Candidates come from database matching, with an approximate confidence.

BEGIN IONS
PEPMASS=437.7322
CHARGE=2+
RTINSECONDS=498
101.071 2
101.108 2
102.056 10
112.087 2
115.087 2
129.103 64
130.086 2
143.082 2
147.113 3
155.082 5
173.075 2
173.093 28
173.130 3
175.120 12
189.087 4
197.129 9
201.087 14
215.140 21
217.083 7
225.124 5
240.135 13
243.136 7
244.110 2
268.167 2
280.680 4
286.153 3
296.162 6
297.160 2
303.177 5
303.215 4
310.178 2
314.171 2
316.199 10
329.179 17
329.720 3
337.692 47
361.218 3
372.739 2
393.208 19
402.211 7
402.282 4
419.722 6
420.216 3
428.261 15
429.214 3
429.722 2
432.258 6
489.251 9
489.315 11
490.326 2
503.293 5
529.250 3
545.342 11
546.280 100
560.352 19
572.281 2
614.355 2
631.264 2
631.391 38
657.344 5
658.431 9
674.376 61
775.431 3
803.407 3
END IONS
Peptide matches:
  AEKGWQR (99%)
Monoisotopic mass: 873.4457 Da | Matched intensity: 52% | Neutral mass: 873.450 Da | Peptide ends: one end was not made by the enzyme | Residues the ladder does not order: none
Matched peaks: y1 +R = 175.120 | y2 +Q = 303.177 | y3 +W = 489.251 | y4 +G = 546.280 | y5 +K = 674.376 | y5^2+ = 337.692 | y6 +E = 803.407 | y6^2+ = 402.211 | b2 +AE = 201.087 | b3 +K = 329.179 | b5 +GW = 572.281 | y2-NH3 = 286.153 | y4-NH3 = 529.250 | y5-NH3 = 657.344 | y6-H2O^2+ = 393.208 | a2 = 173.093 | precursor-NH3^2+ = 429.214 | int. GW = 244.110 | immonium Q = 101.071 | immonium K = 101.108 | immonium E = 102.056 | immonium R-NH3 = 112.087

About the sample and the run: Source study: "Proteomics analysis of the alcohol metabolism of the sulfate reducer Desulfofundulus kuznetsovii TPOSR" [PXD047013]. Sample origin: Desulfofundulus sp. TPOSR. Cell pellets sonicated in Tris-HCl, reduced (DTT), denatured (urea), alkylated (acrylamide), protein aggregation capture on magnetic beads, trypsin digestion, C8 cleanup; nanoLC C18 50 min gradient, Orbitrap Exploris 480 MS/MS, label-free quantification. Experimental condition: strain: TPOSR (DSM 110707); genome: GCF_011393055.1; material: cells; treatment: lactate (20 mM) as electron donor; time: mid-exponential phase. For digestion, trypsin was used. The spectra come from Orbitrap Exploris 480, and fragmentation was by HCD.